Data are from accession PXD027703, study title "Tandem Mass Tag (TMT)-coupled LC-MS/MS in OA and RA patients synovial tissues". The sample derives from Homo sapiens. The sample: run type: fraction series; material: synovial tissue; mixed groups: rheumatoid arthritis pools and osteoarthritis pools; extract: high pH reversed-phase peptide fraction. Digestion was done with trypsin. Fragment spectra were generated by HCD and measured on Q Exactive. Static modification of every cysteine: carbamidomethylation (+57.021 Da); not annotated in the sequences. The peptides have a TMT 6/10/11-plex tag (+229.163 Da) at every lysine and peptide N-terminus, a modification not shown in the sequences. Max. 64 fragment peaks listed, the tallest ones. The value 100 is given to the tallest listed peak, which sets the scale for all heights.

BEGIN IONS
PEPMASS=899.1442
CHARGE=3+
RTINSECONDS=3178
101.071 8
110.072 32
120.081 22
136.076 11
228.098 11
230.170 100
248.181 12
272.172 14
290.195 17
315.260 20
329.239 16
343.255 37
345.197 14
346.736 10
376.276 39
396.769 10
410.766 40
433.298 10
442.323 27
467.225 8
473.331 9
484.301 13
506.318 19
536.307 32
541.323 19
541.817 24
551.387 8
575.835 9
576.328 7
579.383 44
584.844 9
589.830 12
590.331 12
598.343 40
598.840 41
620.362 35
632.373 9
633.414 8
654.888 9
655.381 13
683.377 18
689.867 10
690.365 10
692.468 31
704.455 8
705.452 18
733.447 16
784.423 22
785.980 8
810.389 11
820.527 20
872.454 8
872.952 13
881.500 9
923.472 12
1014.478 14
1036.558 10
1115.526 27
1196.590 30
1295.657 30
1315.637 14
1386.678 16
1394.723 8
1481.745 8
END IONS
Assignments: y1 = 376.28, y2 = 536.31, y3 = 683.38, y4 = 784.42, y6 = 1014.48, y7 = 1115.53, y9 = 1315.64, y10 = 1386.68, b1 = 329.24, b2 = 442.32, b3 = 579.38, b3^2 = 290.20, b4 = 692.47, b4^2 = 346.74, b5 = 820.53, b5^2 = 410.77, b6^2 = 484.30, b7^2 = 541.32, b8^2 = 598.84, b9^2 = 655.38, y11-H2O = 1481.75, b8-H2O^2 = 589.83, a3 = 551.39, imm Q = 101.07, imm H = 110.07, imm F = 120.08, cleaved tag = 230.17, b8-H2O^2 M+1 = 590.33
Likeliest peptide: VIHLQFNN(+0.98)IASITDDTFCK
ID confidence: 50%
Other possibilities: VIHLQFN(+0.98)NIASITDDTFCK (prob. 35%); VIHLQFNNIASITDDTFCK picked at isotope +1 (prob. 10%)
Taxon: Homo sapiens